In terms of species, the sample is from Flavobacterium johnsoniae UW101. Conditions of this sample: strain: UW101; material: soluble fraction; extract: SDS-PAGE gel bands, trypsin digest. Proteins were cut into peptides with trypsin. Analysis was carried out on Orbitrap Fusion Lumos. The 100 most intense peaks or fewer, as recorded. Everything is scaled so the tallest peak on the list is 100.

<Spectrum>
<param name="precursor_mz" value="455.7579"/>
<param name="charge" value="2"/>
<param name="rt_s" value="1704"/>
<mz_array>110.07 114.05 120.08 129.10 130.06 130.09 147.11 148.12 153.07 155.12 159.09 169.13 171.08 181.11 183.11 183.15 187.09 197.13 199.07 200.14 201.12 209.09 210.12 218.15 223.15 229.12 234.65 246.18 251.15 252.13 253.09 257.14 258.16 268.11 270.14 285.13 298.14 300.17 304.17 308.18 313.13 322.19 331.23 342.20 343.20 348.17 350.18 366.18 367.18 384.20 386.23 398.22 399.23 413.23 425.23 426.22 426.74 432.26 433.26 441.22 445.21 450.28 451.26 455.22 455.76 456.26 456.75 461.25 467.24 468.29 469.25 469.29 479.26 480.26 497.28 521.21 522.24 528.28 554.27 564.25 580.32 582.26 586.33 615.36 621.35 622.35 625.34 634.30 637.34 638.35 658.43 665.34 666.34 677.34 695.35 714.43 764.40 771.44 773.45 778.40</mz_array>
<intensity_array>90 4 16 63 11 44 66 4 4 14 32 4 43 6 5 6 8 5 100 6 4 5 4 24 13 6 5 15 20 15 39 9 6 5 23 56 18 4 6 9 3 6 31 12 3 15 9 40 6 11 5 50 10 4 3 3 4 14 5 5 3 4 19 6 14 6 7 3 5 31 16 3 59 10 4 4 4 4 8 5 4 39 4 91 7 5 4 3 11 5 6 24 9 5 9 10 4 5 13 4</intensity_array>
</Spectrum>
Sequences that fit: {"HDLIWVK": "99%"}
Mods: none | Chemical formula: C44H67N11O10 | Theoretical neutral mass: 909.5072 Da | Error: -6.6 ppm | Explained intensity: 42% | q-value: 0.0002 | Organism: Flavobacterium johnsoniae | Measured neutral mass: 909.501 Da | Residues the ladder does not order: none
Peak labels: 147.11 is y1 +K, 246.18 is y2 +V, 432.26 is y3 +W, 658.43 is y5 +LI, 773.45 is y6 +D, 253.09 is b2 +HD, 366.18 is b3 +L, 479.26 is b4 +I, 665.34 is b5 +W, 764.40 is b6 +V, 129.10 is y1-H2O, 130.09 is y1-NH3, 348.17 is b3-H2O, 461.25 is b4-H2O, 451.26 is a4, 637.34 is a5, 455.76 is prec(2+), 342.20 is DLI internal, 399.23 is IWV internal, 528.28 is DLIW internal, 110.07 is imm H, 159.09 is imm W, 148.12 is y1 isotope, 343.20 is DLI internal isotope, 367.18 is b3 isotope, 433.26 is y3 isotope, 456.26 is prec(2+) isotope, 480.26 is b4 isotope, 638.35 is a5 isotope, 666.34 is b5 isotope